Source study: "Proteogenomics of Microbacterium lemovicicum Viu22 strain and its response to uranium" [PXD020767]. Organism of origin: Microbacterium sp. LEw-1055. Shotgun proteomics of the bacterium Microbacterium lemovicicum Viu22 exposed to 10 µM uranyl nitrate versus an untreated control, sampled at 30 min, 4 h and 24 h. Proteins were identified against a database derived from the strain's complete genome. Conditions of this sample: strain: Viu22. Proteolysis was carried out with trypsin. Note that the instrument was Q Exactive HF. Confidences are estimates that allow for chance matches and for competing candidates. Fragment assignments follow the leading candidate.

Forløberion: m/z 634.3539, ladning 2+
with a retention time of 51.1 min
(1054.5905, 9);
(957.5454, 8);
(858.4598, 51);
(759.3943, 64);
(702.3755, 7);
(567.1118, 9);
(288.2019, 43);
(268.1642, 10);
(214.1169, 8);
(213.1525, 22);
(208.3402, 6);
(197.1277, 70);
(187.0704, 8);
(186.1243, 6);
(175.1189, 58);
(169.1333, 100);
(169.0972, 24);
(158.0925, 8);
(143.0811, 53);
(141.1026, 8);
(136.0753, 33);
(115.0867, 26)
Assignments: y1 +R = 175.1189, y6 = 702.3755, y7 +G = 759.3943, y8 +V = 858.4598, y9 +V = 957.5454, y10 +P = 1054.5905, b2 +AA = 143.0811, b3 +A = 214.1169, y1-NH3 = 158.0925, a2 = 115.0867, a3 = 186.1243, internal AP-CO = 141.1026, internal AP = 169.0972, internal PV-CO = 169.1333, internal GE = 187.0704, internal PV = 197.1277, internal APV = 268.1642
First choice: AAAPVVGEVVAER
Match confidence: almost certain, 99%
Mods: none | Chemical formula: C55H94N16O18 | Calculated mass: 1266.6932 Da | Precursor mass error: +0.0 ppm | Intensity explained: 82% | Bond coverage: 7 of 12 | Observed mass: 1266.693 Da | Residues the ladder does not order: E8-E12